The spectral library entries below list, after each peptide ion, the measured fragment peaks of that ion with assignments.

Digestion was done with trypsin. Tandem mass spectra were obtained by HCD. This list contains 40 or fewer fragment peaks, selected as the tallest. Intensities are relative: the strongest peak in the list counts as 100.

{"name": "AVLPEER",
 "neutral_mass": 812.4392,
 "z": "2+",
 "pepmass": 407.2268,
 "msms": [[70.066,34,"imm(P)"],[72.081,40,"imm(V)"],[74.061,4],[84.045,8,"imm(E-H2O)"],[84.081,9],[86.060,3],[86.097,100,"imm(L/I)"],[87.056,3],[99.149,3],[101.071,5],[102.055,4,"imm(E)"],[110.072,6],[112.087,3,"imm(R-NH3)"],[116.071,3],[120.081,8],[129.066,3],[129.102,8],[130.087,3],[133.061,4],[136.076,11],[143.118,71,"a2"],[147.077,4],[147.113,3],[158.092,4,"y1-NH3"],[171.113,54,"b2"],[175.119,23,"y1"],[185.165,3],[199.108,4,"int(PE-CO)"],[201.123,4],[227.102,8,"int(PE)"],[265.632,34,"y4 2+"],[304.161,29,"y2"],[322.176,3,"y5 2+"],[356.146,3,"int(PEE)"],[433.203,8,"y3"],[474.231,3],[513.232,7,"y4-NH3"],[530.257,62,"y4"],[626.318,3,"y5-NH3"],[643.340,21,"y5"]]}
P(correct): 0.98

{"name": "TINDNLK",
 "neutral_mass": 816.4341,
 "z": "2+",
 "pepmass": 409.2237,
 "msms": [[70.066,12],[72.082,27],[74.061,20,"a1"],[84.045,17],[84.081,18,"imm(K-NH3)"],[86.097,100,"imm(L/I)"],[87.056,7,"imm(N)"],[88.040,6,"imm(D)"],[99.152,6],[101.060,5],[101.071,25],[102.055,10],[110.072,16],[120.081,6],[129.066,6],[129.102,20,"y1-H2O"],[130.086,8,"y1-NH3"],[136.076,8],[143.118,22],[147.113,23,"y1"],[169.061,5],[173.129,24],[175.119,19],[187.144,80,"a2"],[197.129,14,"b2-H2O"],[201.123,7],[215.139,15,"b2"],[230.077,12,"int(ND)"],[260.196,6,"y2"],[278.663,6],[311.173,6,"b3-H2O"],[333.214,6],[344.120,10,"int(NDN)"],[345.224,6],[418.266,5],[446.269,6],[462.258,10],[574.331,9],[586.281,5,"y5-NH3"],[603.311,17,"y5"]]}
P(correct): 0.90

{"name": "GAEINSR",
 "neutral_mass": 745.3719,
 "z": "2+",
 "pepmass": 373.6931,
 "msms": [[70.066,14],[72.082,7],[73.048,12],[83.061,10],[84.045,34,"imm(E-H2O)"],[84.081,19],[86.097,100,"imm(L/I)"],[91.058,52],[93.055,10],[101.071,13,"a2"],[102.055,7,"imm(E)"],[110.072,29],[112.087,7,"imm(R-NH3)"],[129.066,6,"b2"],[129.102,15],[143.021,13],[147.113,6],[158.093,6,"y1-NH3"],[167.081,6],[175.119,23,"y1"],[183.047,39],[195.075,10],[209.104,5],[212.103,25],[213.087,9],[240.098,12,"b3-H2O"],[241.081,8],[262.151,19,"y2"],[272.171,9],[285.010,10],[287.007,27],[305.017,7],[355.070,6],[357.068,15],[359.167,16,"y3-NH3"],[364.688,39,"precursor-H2O 2+"],[376.194,35,"y3"],[472.250,6,"y4-NH3"],[489.278,35,"y4"],[618.320,6,"y5"]]}
P(correct): 0.99